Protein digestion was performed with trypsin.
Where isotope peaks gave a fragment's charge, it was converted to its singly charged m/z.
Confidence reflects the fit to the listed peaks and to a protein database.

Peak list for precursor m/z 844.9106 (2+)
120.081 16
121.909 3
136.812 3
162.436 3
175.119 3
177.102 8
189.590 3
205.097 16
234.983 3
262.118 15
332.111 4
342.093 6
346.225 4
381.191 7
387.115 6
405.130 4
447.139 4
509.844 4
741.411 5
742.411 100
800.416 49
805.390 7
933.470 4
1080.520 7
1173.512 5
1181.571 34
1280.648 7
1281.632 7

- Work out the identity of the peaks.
  y(7) at 805.39, y(9) at 1080.52, y(10) at 1181.57, y(11) at 1280.65, b(2) at 205.10, b(3) at 262.12, a(2) at 177.10, int SED at 332.11, imm F at 120.08

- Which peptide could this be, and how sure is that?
  1) GFGFVTFQSEDIVDK: 99%

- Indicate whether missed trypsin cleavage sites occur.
  None.

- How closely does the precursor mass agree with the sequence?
  Since the calculated m/z is 844.9120, the error works out to -1.6 ppm.